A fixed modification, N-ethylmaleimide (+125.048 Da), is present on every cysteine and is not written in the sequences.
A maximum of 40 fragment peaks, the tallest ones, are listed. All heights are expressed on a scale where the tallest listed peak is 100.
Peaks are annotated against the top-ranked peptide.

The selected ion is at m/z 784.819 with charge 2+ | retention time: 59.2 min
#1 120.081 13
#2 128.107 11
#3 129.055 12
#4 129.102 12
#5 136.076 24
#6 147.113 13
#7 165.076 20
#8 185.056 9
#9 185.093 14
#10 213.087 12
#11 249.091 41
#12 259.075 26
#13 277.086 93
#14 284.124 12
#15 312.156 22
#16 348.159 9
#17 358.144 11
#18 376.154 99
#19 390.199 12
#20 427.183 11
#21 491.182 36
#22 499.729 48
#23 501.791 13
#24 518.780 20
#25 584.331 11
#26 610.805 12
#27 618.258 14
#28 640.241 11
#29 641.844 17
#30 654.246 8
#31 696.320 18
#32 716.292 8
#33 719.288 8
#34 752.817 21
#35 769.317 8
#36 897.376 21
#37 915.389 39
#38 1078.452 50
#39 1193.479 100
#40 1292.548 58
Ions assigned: y1 +K (147.113), y3 +NE (390.199), y4 +C (618.258), y7 +EPA (915.389), y8 +Y (1078.452), y9 +D (1193.479), y10 +V (1292.548), b2 +M(ox)E (277.086), b3 +V (376.154), b4 +D (491.182), b5 +Y (654.246), y1-H2O (129.102), y6-NH3 (769.317), y7-H2O (897.376), b2-CH4SO (213.087), b2-H2O (259.075), b3-CH4SO (312.156), b3-H2O (358.144), b4-CH4SO (427.183), b6-CH4SO (719.288), a2 (249.091), a3 (348.159), precursor-CH4SO++ (752.817), internal-PACNE (640.241), Y immonium (136.076)
Candidate sequences:
* M(ox)EVDYEPACNEK	high
Modifications: oxidation on M1; Formula: C65H97N15O26S2; Share of listed intensity explained: 76%; Source protein: GH11341p (Rpn5, Q9V3Z4); Location: 14-25; Protein's organism: Drosophila melanogaster; Order not fixed by the main ion series: M1-E2, E6-A8, N10-E11

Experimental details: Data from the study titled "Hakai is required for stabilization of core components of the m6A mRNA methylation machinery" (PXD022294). Sample species: Drosophila melanogaster. The sample: strain: S2R+; material: cells; silac mix: Hakai knockdown (heavy) vs lacZ control knockdown (light), forward. Digestion was done with trypsin. The measurements used Q Exactive Plus as the mass spectrometer and HCD for fragmentation.